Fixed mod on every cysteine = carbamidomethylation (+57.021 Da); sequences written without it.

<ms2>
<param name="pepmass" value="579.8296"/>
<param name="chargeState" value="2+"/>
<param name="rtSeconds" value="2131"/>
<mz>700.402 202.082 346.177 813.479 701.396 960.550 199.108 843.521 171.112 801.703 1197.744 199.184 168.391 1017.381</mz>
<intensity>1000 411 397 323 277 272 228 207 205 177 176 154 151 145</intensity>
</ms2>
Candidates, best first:
1. TPFIPESVIR: strong, 90%
Modified residues: none; Monoisotopic mass: 1157.6445 Da; Precursor mass error: +0.2 ppm; Intensity explained: 59%; Bond coverage: 3 of 9; Measured neutral mass: 1157.645 Da
Fragment assignments:
700.402: y6
813.479: y7 +I
960.550: y8 +F
199.108: b2 +TP
346.177: b3 +F
171.112: a2

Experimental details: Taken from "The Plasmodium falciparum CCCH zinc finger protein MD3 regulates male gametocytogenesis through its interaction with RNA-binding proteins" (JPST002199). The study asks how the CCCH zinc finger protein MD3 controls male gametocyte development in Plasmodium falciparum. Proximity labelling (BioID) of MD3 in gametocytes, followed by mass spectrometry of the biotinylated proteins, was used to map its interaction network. Digestion enzyme: trypsin. Fragmented using HCD.